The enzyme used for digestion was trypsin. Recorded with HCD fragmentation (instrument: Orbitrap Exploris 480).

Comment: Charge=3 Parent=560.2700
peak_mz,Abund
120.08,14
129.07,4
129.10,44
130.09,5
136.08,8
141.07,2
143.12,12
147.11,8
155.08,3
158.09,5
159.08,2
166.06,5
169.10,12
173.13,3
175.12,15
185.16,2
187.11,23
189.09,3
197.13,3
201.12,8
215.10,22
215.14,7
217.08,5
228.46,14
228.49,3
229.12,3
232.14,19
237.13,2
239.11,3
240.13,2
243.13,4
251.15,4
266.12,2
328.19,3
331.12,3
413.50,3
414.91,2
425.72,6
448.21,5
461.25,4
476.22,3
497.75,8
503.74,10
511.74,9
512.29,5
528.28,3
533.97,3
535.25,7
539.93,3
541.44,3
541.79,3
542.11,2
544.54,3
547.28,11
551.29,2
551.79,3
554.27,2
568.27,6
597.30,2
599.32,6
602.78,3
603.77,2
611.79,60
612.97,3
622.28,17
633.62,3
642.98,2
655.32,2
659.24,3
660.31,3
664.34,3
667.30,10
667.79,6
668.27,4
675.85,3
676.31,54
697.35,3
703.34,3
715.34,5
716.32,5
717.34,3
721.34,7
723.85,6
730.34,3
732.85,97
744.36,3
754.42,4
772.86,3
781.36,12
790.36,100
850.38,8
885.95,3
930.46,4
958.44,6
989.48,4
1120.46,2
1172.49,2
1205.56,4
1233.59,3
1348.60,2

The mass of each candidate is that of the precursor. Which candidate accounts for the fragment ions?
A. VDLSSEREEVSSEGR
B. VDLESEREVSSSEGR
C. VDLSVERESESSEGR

Candidate B.

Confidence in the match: very high
Annotation: y14++ at 790.36; y13++ at 732.85; y11++ at 611.79; y12++ at 676.31; a2 at 187.11; b2 at 215.10; y2 at 232.14; y6 at 622.28; y1 at 175.12; y14-H2O++ at 781.36; y9++ at 503.74; y12-H2O++ at 667.30; y8 at 850.38; internal-DL-CO at 201.12; y5 at 535.25; internal-LE-CO at 215.14; y7 at 721.34; y13-H2O++ at 723.85; b8 at 958.44; y12-NH3++ at 667.79; y10++ at 568.27; internal-ES at 217.08; y4 at 448.21; y1-NH3 at 158.09; internal-LE at 243.13; a8 at 930.46; y9-NH3 at 989.48; b3 at 328.19; internal-DL at 229.12; y7-H2O at 703.34; internal-ES-CO at 189.09; y11-H2O++ at 602.78; parent-H2O+++ at 554.27